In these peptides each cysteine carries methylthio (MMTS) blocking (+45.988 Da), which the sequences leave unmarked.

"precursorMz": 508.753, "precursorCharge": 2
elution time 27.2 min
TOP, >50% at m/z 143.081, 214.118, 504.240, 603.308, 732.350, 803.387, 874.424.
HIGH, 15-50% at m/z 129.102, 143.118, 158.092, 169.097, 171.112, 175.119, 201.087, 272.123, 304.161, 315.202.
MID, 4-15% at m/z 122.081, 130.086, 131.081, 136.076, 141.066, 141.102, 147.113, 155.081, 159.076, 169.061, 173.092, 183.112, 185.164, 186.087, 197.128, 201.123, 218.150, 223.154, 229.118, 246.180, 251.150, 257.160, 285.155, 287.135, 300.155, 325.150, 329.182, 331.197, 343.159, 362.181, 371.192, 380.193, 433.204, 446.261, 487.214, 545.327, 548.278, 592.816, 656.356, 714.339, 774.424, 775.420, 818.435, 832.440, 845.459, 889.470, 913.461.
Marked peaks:
* 143.081 = b2
* 143.118 = VA-CO internal
* 158.092 = y1-NH3
* 171.112 = VA internal
* 173.092 = AE-CO internal
* 175.119 = y1
* 201.087 = AE internal
* 201.123 = EV-CO internal
* 214.118 = b3
* 229.118 = EV internal
* 257.160 = a4
* 272.123 = AAE internal
* 285.155 = b4
* 287.135 = y2-NH3
* 300.155 = AEV internal
* 304.161 = y2
* 343.159 = AAAE internal
* 371.192 = AAEV internal
* 433.204 = y3
* 487.214 = y4-NH3
* 504.240 = y4
* 603.308 = y5
* 714.339 = y6-H2O
* 732.350 = y6
* 803.387 = y7
* 874.424 = y8
Possible identities:
1. AAAAEVAEER, very strong, 99%
Modified residues: none | Calculated monoisotopic mass: 1015.4934 Da | Intensity explained: 70% | Backbone bonds with an ion: 8 of 9 | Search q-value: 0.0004 | Source protein: Large ribosomal subunit protein uL5c (AXG93_3256s1100, A0A176VLP2) | Residues: 69-78 | Protein's organism: Marchantia polymorpha | Cleavage: one end was not made by the enzyme

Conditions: The specimen is from Marchantia polymorpha. Enzyme used for proteolysis: trypsin. Instrument: Orbitrap Exploris 480, HCD.